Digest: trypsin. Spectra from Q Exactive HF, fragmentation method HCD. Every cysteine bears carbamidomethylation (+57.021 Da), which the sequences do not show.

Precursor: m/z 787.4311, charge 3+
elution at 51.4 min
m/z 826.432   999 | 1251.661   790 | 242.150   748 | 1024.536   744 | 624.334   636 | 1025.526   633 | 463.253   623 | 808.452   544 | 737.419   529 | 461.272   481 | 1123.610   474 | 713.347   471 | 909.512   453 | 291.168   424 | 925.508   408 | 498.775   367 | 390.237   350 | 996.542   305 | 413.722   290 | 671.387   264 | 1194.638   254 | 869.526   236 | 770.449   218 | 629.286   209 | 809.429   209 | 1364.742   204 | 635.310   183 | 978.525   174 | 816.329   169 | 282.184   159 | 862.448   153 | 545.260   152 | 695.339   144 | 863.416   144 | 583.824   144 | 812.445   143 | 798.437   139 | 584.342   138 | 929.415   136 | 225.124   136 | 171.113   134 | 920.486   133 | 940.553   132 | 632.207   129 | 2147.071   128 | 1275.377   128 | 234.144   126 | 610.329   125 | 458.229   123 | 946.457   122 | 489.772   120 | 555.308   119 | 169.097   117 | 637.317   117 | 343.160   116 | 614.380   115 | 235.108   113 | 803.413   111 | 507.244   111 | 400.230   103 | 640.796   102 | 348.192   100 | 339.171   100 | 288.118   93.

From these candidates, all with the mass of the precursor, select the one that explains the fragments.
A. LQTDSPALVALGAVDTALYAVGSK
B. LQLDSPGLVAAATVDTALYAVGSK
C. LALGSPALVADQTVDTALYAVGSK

It is A, LQTDSPALVALGAVDTALYAVGSK. Matched b and y ions per candidate: 20 for A, 11 for B and 10 for C.

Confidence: 99%
Interpreted peaks: b8 (826.43) | y13 (1251.66) | b2 (242.15) | y10 (1024.54) | y6 (624.33) | y8 (808.45) | y7 (737.42) | y5 (461.27) | y11 (1123.61) | b7 (713.35) | y9 (909.51) | y3 (291.17) | b9 (925.51) | y4 (390.24) | b10 (996.54) | y12 (1194.64) | y14 (1364.74) | b10-H2O (978.53) | int(PAL) (282.18) | b5 (545.26) | b7-H2O (695.34) | a8 (798.44) | b2-NH3 (225.12) | int(VA) (171.11) | y2 (234.14) | b4 (458.23) | int(PA) (169.10) | int(GAVD) (343.16) | int(YA) (235.11) | int(ALY) (348.19) | int(DTA) (288.12)